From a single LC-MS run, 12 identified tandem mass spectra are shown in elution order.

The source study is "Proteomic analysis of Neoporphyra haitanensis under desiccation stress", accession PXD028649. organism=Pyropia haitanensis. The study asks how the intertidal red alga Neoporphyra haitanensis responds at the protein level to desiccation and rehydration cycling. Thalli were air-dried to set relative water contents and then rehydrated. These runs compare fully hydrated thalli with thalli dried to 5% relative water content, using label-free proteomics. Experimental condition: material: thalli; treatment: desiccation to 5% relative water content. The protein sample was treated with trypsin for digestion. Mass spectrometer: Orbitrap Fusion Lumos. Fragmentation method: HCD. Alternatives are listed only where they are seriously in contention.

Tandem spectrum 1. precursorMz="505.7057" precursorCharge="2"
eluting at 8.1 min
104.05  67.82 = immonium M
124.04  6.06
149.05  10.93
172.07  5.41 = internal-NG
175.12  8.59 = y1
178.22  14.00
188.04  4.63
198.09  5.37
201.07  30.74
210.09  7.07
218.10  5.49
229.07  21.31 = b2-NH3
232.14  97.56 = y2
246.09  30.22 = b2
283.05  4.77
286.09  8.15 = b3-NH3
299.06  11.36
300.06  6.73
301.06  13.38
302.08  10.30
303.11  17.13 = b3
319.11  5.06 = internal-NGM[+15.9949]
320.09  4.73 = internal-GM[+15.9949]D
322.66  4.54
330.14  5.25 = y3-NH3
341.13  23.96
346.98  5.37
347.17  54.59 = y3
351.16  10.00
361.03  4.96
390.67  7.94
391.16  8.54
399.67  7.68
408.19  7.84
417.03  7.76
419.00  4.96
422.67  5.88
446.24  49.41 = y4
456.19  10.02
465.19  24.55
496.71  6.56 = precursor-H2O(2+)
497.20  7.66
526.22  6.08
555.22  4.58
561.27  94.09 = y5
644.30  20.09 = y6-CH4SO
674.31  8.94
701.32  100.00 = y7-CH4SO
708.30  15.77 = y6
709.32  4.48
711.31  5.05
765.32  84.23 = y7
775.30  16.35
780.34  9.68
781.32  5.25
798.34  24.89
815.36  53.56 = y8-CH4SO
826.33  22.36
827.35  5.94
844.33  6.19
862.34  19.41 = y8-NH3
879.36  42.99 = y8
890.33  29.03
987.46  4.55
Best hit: MNGM[+15.9949]DVDGR
Match confidence: confident
Competing matches: none
Bond coverage: 8 of 8
Source protein: Uncharacterized protein (I4F81_000433, A0ACC3BIP5)

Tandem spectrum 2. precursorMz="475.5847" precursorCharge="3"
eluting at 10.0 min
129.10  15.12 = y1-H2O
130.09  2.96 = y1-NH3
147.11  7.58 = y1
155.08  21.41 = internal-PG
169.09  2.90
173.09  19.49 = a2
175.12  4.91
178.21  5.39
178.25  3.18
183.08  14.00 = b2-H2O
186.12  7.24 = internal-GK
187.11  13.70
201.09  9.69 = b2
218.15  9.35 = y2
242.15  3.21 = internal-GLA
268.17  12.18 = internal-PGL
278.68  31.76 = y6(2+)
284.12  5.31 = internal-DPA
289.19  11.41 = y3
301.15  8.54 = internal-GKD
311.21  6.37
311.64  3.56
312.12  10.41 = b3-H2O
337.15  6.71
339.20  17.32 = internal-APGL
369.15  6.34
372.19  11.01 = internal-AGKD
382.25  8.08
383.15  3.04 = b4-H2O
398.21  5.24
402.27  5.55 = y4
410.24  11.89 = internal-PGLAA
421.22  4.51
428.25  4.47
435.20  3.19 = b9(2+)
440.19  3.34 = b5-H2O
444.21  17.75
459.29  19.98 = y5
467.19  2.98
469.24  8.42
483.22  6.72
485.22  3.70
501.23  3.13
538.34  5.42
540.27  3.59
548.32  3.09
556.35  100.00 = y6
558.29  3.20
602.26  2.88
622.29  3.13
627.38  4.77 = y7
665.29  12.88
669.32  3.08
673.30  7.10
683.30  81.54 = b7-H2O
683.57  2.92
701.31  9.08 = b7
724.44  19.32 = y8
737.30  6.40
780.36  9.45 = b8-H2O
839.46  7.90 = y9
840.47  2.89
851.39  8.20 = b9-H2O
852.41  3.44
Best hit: EAEAGKDPAPGLAAK
Match confidence: confident
Competing matches: none
Bond coverage: 10 of 14
Source protein: Uncharacterized protein (I4F81_000294, A0ACC3BIS3)

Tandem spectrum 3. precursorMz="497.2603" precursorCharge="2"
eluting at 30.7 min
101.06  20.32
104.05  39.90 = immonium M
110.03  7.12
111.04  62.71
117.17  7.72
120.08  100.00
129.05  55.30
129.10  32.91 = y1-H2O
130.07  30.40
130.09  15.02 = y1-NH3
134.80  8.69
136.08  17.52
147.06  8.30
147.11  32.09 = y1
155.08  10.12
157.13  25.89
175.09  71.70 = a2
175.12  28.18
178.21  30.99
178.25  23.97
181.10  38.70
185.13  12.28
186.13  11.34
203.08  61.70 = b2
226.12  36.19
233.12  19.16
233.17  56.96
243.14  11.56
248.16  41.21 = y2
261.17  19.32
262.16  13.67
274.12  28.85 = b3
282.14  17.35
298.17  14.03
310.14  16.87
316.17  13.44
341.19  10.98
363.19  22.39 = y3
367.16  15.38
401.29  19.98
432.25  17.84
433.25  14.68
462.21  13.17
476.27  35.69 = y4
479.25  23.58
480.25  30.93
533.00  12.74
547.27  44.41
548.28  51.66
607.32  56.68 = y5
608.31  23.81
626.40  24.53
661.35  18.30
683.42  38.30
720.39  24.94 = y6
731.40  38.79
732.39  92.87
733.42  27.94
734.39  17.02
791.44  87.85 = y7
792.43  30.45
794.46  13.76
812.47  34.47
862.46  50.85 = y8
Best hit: MAAIMLDTK
Match confidence: confident
Competing matches: none
Bond coverage: 8 of 8
Source protein: Uncharacterized protein (I4F81_012097, A0ACC3CHH7)

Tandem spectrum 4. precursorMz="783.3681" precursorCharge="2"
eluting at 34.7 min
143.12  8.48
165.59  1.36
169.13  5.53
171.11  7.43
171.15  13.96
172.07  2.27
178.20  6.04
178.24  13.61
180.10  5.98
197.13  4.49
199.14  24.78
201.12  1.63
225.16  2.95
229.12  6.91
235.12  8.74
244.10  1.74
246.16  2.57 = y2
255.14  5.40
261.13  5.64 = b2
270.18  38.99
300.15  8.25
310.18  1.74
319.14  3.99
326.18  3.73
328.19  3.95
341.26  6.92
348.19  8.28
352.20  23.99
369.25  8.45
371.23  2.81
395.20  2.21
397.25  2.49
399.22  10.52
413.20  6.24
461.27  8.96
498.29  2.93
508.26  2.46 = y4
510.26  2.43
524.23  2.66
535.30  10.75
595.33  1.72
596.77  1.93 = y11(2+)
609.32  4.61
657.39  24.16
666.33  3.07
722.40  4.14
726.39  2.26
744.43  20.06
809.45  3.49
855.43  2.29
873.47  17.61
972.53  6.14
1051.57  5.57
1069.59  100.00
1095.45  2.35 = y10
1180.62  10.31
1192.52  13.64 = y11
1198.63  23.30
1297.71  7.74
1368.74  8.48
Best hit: LM[+15.9949]IPGESQADFDAR
Match confidence: fairly confident
Competing matches: none
Bond coverage: 5 of 13
Source protein: Uncharacterized protein (I4F81_000227, A0ACC3BI61)

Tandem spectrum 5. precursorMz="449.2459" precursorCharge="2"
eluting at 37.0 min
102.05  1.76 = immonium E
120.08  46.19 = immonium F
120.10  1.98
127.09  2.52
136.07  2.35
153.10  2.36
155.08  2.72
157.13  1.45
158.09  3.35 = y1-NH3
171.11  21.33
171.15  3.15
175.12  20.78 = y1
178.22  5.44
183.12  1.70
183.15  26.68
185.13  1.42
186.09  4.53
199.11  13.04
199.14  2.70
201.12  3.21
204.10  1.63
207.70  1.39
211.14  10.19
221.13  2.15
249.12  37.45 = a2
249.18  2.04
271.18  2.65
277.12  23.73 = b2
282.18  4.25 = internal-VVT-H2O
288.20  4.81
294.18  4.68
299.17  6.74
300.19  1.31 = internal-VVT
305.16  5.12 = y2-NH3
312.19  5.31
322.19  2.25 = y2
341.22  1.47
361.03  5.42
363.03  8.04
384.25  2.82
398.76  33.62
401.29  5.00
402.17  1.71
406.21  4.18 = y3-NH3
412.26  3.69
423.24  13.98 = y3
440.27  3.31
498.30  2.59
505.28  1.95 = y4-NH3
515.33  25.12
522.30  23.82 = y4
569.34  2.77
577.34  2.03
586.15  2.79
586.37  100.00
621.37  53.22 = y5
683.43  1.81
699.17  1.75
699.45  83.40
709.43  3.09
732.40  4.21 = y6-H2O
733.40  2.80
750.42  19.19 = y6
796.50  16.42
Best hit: FEVVTFR
Match confidence: confident
Competing matches: none
Bond coverage: 6 of 6
Source protein: Uncharacterized protein (I4F81_002242, A0ACC3BPU9)

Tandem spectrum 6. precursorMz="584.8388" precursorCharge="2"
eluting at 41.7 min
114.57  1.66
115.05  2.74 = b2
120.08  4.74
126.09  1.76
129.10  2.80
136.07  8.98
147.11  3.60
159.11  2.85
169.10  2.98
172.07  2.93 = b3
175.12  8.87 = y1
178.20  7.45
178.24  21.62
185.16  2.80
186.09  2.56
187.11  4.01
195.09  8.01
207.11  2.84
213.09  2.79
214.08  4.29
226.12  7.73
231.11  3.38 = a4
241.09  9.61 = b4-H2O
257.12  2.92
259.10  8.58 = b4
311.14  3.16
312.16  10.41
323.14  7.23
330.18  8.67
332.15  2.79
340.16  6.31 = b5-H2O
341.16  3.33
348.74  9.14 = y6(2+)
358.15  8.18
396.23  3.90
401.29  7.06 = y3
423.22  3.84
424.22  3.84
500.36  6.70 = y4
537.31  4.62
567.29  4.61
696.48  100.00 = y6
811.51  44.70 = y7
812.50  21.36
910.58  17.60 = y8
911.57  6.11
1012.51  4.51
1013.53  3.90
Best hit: GGGSVDPVVLLR
Match confidence: confident
Competing matches: none
Bond coverage: 8 of 11
Source protein: Uncharacterized protein (I4F81_008470, A0ACC3C7U9)

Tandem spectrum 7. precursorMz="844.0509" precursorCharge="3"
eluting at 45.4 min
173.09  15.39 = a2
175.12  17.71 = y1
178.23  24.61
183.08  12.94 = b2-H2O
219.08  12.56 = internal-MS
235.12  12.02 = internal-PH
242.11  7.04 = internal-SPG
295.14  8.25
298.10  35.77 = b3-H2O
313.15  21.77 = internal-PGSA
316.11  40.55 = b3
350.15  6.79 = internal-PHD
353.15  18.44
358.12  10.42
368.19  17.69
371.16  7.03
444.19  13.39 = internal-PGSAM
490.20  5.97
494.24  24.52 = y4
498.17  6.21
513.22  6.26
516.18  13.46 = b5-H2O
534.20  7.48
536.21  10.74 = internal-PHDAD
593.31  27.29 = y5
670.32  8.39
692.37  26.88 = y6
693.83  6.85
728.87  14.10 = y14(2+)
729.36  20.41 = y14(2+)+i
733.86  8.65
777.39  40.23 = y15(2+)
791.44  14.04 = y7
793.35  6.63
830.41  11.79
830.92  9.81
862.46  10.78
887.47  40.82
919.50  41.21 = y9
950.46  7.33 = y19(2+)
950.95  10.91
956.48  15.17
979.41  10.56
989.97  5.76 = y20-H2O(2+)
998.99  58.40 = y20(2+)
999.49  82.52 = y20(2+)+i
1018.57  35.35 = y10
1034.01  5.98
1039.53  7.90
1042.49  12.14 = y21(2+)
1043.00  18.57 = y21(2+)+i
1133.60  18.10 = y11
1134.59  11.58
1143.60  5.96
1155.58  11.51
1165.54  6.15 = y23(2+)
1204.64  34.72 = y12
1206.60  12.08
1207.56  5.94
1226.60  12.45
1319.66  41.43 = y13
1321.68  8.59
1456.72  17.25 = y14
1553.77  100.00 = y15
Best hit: EADMSPGSAMPHDADVGAVVVGFDR
Match confidence: confident
Competing matches: none
Bond coverage: 17 of 24
Source protein: Uncharacterized protein (I4F81_012578, A0ACC3CJH4)

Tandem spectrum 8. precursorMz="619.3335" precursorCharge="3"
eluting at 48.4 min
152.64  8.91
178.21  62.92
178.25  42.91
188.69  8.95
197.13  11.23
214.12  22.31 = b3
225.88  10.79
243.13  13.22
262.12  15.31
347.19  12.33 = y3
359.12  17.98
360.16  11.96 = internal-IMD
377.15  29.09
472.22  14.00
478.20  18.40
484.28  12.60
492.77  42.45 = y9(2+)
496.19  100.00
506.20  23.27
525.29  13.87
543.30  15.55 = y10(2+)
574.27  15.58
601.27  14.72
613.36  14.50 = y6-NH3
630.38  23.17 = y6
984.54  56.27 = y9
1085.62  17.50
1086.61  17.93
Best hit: GGVIMDVVTPEQAVIAEK
Match confidence: fairly confident
Competing matches: none
Bond coverage: 5 of 17
Source protein: Uncharacterized protein (I4F81_008778, A0ACC3C852)

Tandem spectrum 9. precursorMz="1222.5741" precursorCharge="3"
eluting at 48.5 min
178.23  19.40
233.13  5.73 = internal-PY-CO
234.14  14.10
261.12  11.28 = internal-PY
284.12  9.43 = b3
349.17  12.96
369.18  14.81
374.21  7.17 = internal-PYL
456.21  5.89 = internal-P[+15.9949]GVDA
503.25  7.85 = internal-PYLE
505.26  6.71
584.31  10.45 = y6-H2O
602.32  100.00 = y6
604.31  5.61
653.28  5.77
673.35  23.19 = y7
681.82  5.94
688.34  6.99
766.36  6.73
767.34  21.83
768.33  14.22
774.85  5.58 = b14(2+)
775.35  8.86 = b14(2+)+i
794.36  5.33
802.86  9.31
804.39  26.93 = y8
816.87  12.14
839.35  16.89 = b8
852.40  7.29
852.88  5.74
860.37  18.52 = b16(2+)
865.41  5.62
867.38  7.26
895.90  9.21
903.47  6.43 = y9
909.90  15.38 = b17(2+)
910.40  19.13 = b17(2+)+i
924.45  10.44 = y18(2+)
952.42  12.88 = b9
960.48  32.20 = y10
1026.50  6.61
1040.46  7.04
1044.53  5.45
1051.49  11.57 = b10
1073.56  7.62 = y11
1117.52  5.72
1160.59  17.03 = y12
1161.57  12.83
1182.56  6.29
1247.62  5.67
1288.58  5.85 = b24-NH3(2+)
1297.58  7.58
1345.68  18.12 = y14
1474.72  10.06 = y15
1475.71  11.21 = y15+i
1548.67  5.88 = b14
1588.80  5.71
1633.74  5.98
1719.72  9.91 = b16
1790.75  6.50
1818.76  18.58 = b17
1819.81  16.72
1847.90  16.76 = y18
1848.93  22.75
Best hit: DAPGETMHIVMNHDGNVPYLEGQSIGVMAP[+15.9949]GVDAK
Match confidence: fairly confident
Competing matches: none
Bond coverage: 16 of 34
Source protein: Uncharacterized protein (I4F81_010213, A0ACC3CD10)

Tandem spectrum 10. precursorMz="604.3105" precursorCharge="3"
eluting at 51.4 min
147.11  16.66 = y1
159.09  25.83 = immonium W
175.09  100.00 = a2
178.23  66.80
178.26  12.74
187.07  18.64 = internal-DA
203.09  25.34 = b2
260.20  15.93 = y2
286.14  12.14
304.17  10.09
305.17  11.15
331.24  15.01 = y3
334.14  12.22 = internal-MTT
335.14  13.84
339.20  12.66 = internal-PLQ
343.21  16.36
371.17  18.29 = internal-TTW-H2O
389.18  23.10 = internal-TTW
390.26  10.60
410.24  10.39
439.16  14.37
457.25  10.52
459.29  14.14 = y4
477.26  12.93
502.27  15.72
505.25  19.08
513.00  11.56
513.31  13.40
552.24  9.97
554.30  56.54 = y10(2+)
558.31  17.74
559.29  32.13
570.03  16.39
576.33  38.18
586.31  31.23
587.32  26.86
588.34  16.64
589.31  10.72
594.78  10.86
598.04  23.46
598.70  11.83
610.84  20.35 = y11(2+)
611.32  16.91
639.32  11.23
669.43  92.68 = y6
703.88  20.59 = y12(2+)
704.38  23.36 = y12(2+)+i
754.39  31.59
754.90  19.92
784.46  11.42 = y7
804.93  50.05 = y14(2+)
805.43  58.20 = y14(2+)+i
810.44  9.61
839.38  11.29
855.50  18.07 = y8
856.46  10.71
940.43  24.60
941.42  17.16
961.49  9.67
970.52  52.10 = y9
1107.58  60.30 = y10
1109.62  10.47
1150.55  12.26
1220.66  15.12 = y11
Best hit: AMTTWLHDADPLQALK
Match confidence: confident
Competing matches: none
Bond coverage: 12 of 15
Source protein: Uncharacterized protein (I4F81_005478, A0ACC3BZK3)

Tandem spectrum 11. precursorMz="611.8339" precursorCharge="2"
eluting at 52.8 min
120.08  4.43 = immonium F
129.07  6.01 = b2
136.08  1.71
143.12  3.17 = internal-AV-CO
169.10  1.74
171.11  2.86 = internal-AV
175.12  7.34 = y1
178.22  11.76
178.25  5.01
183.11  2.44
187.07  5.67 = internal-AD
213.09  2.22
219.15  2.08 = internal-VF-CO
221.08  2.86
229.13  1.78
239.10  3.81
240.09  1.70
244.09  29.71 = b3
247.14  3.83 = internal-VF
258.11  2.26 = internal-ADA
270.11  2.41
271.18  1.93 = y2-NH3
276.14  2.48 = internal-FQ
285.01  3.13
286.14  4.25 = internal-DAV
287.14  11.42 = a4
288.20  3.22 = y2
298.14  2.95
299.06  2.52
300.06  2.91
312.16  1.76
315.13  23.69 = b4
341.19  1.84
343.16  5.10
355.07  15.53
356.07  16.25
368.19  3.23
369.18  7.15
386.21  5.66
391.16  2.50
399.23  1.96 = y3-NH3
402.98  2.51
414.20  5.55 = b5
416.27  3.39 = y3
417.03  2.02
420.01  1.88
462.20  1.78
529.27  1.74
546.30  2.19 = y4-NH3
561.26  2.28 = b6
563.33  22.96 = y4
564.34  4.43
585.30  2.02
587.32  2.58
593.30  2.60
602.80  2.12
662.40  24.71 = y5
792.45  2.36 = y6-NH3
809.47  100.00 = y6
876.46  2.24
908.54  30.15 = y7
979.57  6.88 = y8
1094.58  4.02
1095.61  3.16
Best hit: GADAVFVFQLR
Match confidence: confident
Competing matches: none
Bond coverage: 9 of 10
Source protein: Uncharacterized protein (I4F81_007000, A0ACC3C289)

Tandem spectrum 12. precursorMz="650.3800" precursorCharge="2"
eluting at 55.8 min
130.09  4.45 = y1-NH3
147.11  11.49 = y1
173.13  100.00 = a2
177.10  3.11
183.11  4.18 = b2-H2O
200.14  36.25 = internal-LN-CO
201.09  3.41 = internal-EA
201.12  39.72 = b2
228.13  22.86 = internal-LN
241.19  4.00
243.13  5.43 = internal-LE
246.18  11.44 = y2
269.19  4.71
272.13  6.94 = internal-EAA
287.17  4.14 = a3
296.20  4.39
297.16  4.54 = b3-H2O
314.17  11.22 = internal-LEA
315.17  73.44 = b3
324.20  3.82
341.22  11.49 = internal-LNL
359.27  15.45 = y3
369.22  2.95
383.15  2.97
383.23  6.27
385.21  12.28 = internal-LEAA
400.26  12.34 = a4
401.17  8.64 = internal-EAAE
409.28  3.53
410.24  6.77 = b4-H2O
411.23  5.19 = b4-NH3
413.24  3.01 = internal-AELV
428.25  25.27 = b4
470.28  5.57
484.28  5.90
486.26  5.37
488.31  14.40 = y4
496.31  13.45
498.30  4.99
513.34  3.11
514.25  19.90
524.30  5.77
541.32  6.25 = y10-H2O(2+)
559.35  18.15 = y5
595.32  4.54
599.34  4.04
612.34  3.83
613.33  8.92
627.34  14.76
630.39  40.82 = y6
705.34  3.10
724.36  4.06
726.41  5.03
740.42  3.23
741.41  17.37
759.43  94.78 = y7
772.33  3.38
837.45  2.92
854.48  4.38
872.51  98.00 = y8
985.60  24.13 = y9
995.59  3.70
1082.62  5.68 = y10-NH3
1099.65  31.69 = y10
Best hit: SLNLLEAAELVK
Match confidence: confident
Competing matches: none
Bond coverage: 10 of 11